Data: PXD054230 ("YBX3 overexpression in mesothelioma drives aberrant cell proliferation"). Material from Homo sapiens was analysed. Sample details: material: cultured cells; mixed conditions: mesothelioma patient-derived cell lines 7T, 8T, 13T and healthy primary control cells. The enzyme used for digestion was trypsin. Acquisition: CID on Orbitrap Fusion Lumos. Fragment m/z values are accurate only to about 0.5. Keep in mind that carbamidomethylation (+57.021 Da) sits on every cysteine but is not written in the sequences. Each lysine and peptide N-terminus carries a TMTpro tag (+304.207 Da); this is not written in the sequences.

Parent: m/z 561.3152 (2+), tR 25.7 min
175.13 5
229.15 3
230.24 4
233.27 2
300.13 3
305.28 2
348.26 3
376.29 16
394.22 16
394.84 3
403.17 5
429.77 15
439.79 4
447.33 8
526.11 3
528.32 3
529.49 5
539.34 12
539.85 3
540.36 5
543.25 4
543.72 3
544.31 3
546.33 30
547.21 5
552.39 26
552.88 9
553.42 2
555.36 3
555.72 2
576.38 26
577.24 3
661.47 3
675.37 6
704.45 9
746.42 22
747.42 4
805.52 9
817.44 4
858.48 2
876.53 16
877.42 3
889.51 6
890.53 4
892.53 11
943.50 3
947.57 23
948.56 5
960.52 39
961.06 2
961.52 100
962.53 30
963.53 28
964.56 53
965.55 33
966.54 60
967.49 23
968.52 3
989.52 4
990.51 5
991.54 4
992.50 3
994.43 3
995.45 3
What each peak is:
y1	175.13
y5	546.33
y6	675.37
y7	746.42
b1	376.29
b2	447.33
b3	576.38
b4	704.45
b5	805.52
b6	876.53
b7	947.57
y2-NH3	229.15
y3-NH3	300.13
y5-H2O	528.32
b6-H2O	858.48
a1	348.26
p-H2O++	552.39
y5 isotope	547.21
b3 isotope	577.24
y7 isotope	747.42
b6 isotope	877.42
b7 isotope	948.56
Putative IDs:
  AAEQTAAR | 99%
Matched intensity: 30%
Cleavages seen: 7 of 7
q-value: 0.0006
Source protein: Exosome complex component 10 (EXOSC10, Q01780)
Protein positions: 743-750
Precursor neutral mass: 1120.616 Da